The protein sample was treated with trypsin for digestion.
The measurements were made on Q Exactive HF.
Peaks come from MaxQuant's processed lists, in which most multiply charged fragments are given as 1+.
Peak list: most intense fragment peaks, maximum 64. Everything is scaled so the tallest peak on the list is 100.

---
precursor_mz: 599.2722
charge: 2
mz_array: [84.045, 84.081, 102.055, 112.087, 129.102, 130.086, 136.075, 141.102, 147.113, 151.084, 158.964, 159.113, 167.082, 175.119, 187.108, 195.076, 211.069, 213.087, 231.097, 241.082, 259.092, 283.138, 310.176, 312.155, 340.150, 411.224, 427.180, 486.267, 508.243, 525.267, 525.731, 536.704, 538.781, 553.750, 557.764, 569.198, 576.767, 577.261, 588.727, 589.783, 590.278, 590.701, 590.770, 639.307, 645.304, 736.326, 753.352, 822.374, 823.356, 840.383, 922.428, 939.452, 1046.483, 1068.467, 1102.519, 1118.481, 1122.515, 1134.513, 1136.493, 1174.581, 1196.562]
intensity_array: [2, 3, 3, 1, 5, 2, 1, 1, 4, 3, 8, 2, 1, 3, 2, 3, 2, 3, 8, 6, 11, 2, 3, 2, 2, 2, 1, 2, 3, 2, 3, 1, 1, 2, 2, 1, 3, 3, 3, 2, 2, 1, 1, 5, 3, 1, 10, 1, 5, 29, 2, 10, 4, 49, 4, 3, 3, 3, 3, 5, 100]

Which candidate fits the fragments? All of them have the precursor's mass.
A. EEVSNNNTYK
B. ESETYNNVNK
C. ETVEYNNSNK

A

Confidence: confident, 99%
Fragment matches: 84.045 (immonium E-H2O), 84.081 (immonium K-NH3), 102.055 (a1), 129.102 (y1-H2O), 130.086 (y1-NH3), 136.075 (immonium Y), 147.113 (y1), 159.113 (int(VS-CO)), 187.108 (int(VS)), 231.097 (a2), 241.082 (b2-H2O), 259.092 (b2), 310.176 (y2), 340.150 (b3-H2O), 411.224 (y3), 427.180 (b4-H2O), 508.243 (y4-NH3), 525.267 (y4), 639.307 (y5), 736.326 (y6-NH3), 753.352 (y6), 822.374 (y7-H2O), 823.356 (y7-NH3), 840.383 (y7), 922.428 (y8-NH3), 939.452 (y8)